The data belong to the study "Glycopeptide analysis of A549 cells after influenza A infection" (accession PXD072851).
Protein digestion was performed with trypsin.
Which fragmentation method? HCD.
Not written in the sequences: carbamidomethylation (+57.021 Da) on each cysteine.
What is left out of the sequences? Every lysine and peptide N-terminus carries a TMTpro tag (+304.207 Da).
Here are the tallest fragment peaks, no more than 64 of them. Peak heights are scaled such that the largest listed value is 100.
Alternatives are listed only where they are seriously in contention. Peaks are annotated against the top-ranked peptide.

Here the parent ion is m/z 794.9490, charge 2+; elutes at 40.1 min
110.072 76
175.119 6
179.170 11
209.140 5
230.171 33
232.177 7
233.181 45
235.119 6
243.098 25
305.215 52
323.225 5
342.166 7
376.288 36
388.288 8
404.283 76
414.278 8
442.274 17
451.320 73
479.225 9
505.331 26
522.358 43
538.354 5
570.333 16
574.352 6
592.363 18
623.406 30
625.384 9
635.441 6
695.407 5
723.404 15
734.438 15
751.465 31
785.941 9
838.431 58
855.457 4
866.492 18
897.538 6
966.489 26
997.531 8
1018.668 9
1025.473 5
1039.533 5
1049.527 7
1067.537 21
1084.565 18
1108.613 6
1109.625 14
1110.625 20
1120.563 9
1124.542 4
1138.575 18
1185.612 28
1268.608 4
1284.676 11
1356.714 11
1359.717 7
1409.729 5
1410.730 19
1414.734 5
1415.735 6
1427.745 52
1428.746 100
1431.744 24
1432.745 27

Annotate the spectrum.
{"451.320": "y1 +K", "522.358": "y2 +A", "623.406": "y3 +T", "751.465": "y4 +Q", "866.492": "y5 +D", "997.531": "y6 +M", "1084.565": "y7 +S", "1185.612": "y8 +T", "404.283": "b1 +V", "505.331": "b2 +T", "592.363": "b3 +S", "723.404": "b4 +M", "838.431": "b5 +D", "966.489": "b6 +Q", "1067.537": "b7 +T", "1138.575": "b8 +A", "734.438": "y4-NH3", "574.352": "b3-H2O", "1049.527": "b7-H2O", "1120.563": "b8-H2O", "376.288": "a1", "695.407": "a4", "785.941": "precursor-H2O^2+", "305.215": "tag ion"}

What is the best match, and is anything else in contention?
VTSMDQTAK
Assignment confidence: 0.99

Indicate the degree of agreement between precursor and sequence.
The calculated m/z comes out at 794.9466, for an error of +3.0 ppm.

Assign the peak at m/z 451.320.
You are looking at y1 at m/z 451.320, which corresponds to the last residue (K), charge 1+.

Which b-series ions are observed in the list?
b1, b2, b3, b4, b5, b6, b7 and b8.

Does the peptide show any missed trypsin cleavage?
None were missed.